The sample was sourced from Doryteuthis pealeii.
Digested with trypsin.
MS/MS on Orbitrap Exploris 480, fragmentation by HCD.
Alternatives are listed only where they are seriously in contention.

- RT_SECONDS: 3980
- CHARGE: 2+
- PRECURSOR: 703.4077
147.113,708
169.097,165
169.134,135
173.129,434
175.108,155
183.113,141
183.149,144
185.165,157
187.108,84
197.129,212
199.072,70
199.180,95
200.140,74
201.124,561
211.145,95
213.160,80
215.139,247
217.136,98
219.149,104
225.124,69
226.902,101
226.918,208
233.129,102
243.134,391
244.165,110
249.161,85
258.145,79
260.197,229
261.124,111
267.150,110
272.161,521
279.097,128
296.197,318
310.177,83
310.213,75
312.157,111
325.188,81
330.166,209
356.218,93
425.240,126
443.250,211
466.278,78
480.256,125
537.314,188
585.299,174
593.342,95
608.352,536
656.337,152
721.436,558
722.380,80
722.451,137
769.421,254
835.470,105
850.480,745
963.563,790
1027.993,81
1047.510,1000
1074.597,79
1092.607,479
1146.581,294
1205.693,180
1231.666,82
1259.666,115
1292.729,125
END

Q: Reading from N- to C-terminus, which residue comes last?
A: K = lysine.

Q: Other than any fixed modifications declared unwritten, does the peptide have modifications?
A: No, nothing to report.

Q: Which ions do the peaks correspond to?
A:
y1: 147.113
y3: 466.278
y4: 537.314
y5: 608.352
y6: 721.436
y7: 850.480
y8: 963.563
y9: 1092.607
y10: 1205.693
y11: 1292.729
b2: 201.124
b4: 443.250
y9-18: 1074.597
b2-18: 183.113
b3-18: 296.197
b4-18: 425.240
a2: 173.129
int LE-28: 215.139
int LE-18: 225.124
int LE: 243.134
int SLE-18: 312.157
int SLE: 330.166
int LEL: 356.218

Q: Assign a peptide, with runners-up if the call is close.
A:
  LSLELEIAAYRK | almost certain

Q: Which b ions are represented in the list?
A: b2 and b4.

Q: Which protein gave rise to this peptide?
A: 60 kDa neurofilament protein (Q01240), residues 429 to 440; it is shared, with other genes numbering 2.

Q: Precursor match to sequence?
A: We calculate m/z 703.4061, so the error is +2.3 ppm.